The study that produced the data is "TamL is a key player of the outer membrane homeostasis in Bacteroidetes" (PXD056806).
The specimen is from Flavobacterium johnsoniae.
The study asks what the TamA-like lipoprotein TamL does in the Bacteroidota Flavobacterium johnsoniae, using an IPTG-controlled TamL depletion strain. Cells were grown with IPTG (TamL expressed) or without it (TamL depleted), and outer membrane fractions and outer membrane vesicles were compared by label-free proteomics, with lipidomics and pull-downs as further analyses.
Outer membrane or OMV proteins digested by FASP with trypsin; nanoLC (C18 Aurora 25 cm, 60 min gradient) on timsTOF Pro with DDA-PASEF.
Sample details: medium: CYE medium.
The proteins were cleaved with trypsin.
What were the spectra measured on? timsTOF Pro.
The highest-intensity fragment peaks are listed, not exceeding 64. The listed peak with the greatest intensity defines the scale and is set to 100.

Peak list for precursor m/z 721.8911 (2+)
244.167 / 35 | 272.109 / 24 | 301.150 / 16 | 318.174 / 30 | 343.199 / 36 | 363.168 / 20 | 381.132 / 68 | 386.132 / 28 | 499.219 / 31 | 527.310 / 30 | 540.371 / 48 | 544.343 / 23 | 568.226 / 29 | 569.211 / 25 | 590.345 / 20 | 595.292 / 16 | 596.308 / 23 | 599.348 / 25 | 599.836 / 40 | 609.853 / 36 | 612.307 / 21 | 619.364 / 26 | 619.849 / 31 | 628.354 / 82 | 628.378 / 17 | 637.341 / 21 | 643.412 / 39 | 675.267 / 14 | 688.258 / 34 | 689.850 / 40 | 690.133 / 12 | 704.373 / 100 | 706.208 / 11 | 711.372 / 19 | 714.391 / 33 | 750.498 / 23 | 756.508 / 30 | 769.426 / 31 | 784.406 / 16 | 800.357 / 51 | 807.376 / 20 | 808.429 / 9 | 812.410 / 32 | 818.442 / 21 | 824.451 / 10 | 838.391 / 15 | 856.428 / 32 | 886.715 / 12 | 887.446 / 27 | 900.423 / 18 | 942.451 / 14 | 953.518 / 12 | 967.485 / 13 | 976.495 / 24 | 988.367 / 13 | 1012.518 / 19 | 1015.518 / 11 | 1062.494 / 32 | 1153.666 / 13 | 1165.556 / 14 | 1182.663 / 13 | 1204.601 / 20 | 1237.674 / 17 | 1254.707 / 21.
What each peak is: 318.174: y3 +NGK, 544.343: y5 +LI, 643.412: y6 +V, 756.508: y7 +L, 599.348: y11^2+, 1254.707: y12 +G, 800.357: b8, 1012.518: b10 +VL, 301.150: y3-NH3, 527.310: y5-NH3, 590.345: y11-H2O^2+, 1237.674: y12-NH3, 568.226: b6-H2O, 569.211: b6-NH3, 343.199: int. QTL
Possible sequences:
#1 GMGPDQTLVLINGK (high)
Elemental formula: C62H107N17O20S
Monoisotopic mass: 1441.7599 Da
Mass error: +5.4 ppm
Intensity explained: 24%
Bond coverage: 7 of 13
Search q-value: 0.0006
Source protein: Iron complex outermembrane recepter protein (SAMN05444388_105210, A0A1M5P2F0)
Species: Flavobacterium johnsoniae
Residues the ladder does not order: G1-M2, P4-T7, N12-K14